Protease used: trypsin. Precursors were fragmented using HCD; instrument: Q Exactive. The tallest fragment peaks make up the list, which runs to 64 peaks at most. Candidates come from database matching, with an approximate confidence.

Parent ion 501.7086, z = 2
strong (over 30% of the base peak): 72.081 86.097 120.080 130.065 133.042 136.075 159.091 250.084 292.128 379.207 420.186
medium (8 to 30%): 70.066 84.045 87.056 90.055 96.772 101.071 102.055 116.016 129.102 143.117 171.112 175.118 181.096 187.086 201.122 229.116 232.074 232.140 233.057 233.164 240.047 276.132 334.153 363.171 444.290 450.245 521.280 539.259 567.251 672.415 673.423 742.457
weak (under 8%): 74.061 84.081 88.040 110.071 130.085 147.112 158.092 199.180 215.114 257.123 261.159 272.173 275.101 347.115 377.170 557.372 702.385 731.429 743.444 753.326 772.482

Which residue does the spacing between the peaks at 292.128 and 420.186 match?
Spacing 128.058 -> glutamine (Q), residue mass 128.059.

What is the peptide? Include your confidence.
YQQFWC[+57.0215]A, 95%

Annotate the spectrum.
90.06 y(1)+, 250.08 y(2)+, 292.13 b(2)+, 420.19 b(3)+, 567.25 b(4)+, 753.33 b(5)+, 232.07 y(2)-H2O+, 275.10 b(2)-NH3+, 539.26 a(4)+, 84.05 Q-NH3 immonium, 101.07 Q immonium, 120.08 F immonium, 133.04 C(cam) immonium, 136.08 Y immonium, 159.09 W immonium